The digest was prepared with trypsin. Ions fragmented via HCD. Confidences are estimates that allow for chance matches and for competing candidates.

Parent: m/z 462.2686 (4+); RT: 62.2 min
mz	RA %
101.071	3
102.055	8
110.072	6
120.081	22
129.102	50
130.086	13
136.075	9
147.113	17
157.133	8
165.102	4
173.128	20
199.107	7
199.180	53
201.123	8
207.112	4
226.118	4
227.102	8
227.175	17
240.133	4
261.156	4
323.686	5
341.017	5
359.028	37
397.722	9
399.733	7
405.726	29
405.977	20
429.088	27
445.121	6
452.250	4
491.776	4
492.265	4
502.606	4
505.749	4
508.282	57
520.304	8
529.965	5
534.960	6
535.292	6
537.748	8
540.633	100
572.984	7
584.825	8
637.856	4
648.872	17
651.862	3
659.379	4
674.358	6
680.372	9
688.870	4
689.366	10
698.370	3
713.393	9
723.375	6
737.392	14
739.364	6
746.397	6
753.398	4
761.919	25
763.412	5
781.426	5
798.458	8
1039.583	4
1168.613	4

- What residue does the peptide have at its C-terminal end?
  K, lysine.

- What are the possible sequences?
  ILPPEKEGALPRQVGNK, 0.99

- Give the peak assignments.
  101.071 -> immonium Q, 102.055 -> immonium E, 129.102 -> y1-H2O, 130.086 -> y1-NH3, 147.113 -> y1, 199.107 -> PE-CO internal, 199.180 -> a2, 227.102 -> PE internal, 227.175 -> b2, 261.156 -> y2, 399.733 -> y7(2+), 405.726 -> y15(4+), 405.977 -> y15(4+) isotope, 452.250 -> PPEK internal, 508.282 -> y14(3+), 520.304 -> y10(2+), 540.633 -> y15(3+), 584.825 -> y11(2+), 648.872 -> y12(2+), 713.393 -> y13(2+), 761.919 -> y14(2+), 781.426 -> y7-NH3, 798.458 -> y7